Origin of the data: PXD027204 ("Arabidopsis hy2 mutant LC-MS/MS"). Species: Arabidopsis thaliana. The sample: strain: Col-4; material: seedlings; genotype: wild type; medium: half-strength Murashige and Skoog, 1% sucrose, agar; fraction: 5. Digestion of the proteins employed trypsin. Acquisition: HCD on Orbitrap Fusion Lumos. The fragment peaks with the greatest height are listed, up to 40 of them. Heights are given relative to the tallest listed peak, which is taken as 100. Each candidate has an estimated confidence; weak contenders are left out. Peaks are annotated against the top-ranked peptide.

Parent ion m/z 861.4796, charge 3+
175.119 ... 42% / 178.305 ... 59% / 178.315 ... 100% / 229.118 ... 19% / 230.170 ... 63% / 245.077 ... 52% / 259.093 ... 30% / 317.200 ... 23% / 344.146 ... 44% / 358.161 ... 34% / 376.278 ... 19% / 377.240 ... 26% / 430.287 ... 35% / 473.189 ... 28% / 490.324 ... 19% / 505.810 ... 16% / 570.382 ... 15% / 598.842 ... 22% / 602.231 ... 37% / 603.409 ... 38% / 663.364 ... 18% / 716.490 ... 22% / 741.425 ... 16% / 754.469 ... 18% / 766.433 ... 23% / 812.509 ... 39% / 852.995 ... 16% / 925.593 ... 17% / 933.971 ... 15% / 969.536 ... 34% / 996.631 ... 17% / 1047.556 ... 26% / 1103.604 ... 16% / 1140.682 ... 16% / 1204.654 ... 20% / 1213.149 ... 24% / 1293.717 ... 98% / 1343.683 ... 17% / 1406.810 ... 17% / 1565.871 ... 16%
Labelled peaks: 175.119: y1 +R; 741.425: y6; 505.810: y8++ +LR; 598.842: y10++ +GE; 663.364: y11++ +E; 933.971: y17++; 1103.604: y20++ +ILI; 377.240: b1 +[TMT6plex]-F; 490.324: b2 +I; 603.409: b3 +L; 716.490: b4 +I; 1204.654: b20++; 230.170: cleaved tag
Interpretation: [TMT6plex]-FILIGSGNPEEGELRPQLLDR
Estimated confidence: probable
Formula: C112[13C]4H189N30[15N]O35 | Theoretical neutral mass: 2581.4067 Da | Error: +4.0 ppm | Share of listed intensity explained: 28% | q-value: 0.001 | Neutral mass: 2581.417 Da
Probable second peptide in the scan: [TMT6plex]-SLPNLPLVVEDAAR (2+, m/z 862.00): 430.287: b2; 754.469: b5; 969.536: y9; 1293.717: y12; 1406.810: b11